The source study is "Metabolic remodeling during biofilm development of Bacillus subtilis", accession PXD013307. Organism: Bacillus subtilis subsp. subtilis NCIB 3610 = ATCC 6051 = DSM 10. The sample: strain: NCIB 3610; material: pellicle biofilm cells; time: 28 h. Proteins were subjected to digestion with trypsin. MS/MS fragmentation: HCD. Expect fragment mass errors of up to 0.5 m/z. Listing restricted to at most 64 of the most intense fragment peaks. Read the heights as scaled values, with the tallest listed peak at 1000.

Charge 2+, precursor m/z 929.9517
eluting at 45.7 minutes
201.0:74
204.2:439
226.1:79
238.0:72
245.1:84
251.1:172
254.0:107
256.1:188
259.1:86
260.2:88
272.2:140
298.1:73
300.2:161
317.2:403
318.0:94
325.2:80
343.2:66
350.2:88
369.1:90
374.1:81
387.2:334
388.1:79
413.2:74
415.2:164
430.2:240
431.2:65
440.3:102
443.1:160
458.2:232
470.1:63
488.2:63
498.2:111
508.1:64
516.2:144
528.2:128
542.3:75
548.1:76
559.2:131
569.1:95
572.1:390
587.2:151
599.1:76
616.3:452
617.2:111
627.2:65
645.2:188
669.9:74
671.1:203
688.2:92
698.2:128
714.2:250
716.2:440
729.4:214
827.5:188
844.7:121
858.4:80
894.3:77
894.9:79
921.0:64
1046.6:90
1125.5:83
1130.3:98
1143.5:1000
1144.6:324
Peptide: APSSDEEPSTEIGEILGK 0.99
Calculated mass: 1857.8844 Da
Error: +2.4 ppm
Bond coverage: 14 of 17
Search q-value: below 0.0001
Precursor neutral mass: 1857.889 Da
Order not fixed by the main ion series: P2-S3, S9-T10, G17-K18
Annotated peaks: 204.2 y2 | 317.2 y3 | 430.2 y4 | 559.2 y5 | 616.3 y6 | 729.4 y7 | 858.4 y8 | 1046.6 y10 | 1143.5 y11 | 572.1 y11^2 | 894.3 y17^2 | 256.1 b3 | 343.2 b4 | 458.2 b5 | 587.2 b6 | 716.2 b7 | 1130.3 b11 | 413.2 y4-NH3 | 542.3 y5-NH3 | 238.0 b3-H2O | 325.2 b4-H2O | 569.1 b6-H2O | 698.2 b7-H2O | 688.2 a7 | 921.0 prec-H2O^2 | 431.2 y4 isotope | 617.2 y6 isotope | 1144.6 y11 isotope